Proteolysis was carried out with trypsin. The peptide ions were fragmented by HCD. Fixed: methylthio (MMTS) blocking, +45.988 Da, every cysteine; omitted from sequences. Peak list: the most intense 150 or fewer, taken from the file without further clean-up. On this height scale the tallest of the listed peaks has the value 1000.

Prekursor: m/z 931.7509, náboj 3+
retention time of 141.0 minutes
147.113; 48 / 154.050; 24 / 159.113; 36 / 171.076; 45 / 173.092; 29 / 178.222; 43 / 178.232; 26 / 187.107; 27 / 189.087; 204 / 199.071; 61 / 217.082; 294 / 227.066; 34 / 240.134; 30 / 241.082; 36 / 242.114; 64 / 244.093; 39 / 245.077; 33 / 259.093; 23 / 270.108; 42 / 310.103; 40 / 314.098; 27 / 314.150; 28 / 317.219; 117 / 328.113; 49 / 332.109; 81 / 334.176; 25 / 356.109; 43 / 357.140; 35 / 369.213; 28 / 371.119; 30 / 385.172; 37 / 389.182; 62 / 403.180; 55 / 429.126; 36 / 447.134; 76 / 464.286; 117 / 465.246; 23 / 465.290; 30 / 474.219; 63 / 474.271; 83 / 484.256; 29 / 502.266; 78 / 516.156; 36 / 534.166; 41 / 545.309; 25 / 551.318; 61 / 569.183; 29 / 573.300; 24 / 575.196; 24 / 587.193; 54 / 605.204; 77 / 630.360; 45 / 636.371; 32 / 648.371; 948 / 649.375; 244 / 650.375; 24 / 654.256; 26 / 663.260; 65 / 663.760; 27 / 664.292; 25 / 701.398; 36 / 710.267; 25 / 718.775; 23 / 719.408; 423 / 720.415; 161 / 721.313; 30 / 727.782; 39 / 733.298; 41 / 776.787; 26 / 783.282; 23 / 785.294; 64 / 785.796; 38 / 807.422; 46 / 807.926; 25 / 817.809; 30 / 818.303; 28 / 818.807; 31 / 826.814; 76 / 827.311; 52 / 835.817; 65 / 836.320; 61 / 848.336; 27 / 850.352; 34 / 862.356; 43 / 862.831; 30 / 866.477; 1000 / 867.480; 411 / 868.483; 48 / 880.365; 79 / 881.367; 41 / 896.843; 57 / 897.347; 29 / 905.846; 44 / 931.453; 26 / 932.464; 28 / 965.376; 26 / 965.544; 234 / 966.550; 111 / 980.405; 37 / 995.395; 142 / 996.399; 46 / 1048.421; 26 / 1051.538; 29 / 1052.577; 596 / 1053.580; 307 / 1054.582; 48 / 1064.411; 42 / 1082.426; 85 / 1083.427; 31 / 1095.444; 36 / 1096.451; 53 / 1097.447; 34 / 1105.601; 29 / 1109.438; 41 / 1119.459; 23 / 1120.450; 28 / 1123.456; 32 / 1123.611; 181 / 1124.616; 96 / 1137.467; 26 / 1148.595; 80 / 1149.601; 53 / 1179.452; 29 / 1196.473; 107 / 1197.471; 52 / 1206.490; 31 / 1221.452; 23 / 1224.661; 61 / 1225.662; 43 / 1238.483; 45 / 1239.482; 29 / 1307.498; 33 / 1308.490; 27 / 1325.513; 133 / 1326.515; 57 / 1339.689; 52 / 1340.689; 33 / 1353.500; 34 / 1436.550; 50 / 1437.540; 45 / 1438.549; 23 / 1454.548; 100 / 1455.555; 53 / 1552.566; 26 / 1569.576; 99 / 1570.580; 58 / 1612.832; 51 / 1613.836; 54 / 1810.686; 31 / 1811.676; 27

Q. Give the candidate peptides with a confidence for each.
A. SEDDSAKFDSNEEDTASVFAPSFGLK (prob. 99%)

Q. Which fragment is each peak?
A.
y1 147.113
y3 317.219
y3^2 159.113
y4 464.286
y5 551.318
y6 648.371
y7 719.408
y8 866.477
y9 965.544
y10 1052.577
y11 1123.611
y12 1224.661
y13 1339.689
b2 217.082
b3 332.109
b4 447.134
b5 534.166
b6 605.204
b7 733.298
b8 880.365
b9 995.395
b10 1082.426
b11 1196.473
b12 1325.513
b12^2 663.260
b13 1454.548
b13^2 727.782
b14 1569.576
b14^2 785.294
b15^2 835.817
y6-18 630.360
y7-18 701.398
y9-18^2 474.271
y11-18 1105.601
b2-18 199.071
b3-18 314.098
b4-18 429.126
b5-18 516.156
b6-18 587.193
b8-18 862.356
b10-18 1064.411
b11-17 1179.452
b12-18 1307.498
b12-18^2 654.256
b13-18 1436.550
b13-18^2 718.775
b14-17 1552.566
b14-17^2 776.787
b15-18^2 826.814
b16-17^2 862.831
b17-18 1810.686
b17-18^2 905.846
a2 189.087
TA internal 173.092
SV internal 187.107
ED-18 internal 227.066
EE-18 internal 241.082
NE internal 244.093
ED internal 245.077
EE internal 259.093
SVF internal 334.176
PSFG internal 389.182
PSFGL internal 502.266
y4 isotope 465.290
y6 isotope 649.375
y6 2nd isotope 650.375
b12^2 isotope 663.760
y7 isotope 720.415
b14^2 isotope 785.796
b15-18^2 isotope 827.311
b15^2 isotope 836.320
y8 isotope 867.480
y8 2nd isotope 868.483
b8 isotope 881.367
y9 isotope 966.550
b9 isotope 996.399
y10 isotope 1053.580
y10 2nd isotope 1054.582
b10 isotope 1083.427
y11 isotope 1124.616
b11 isotope 1197.471
y12 isotope 1225.662
b12 isotope 1326.515
y13 isotope 1340.689
b13 isotope 1455.555
b14 isotope 1570.580
b17-18 isotope 1811.676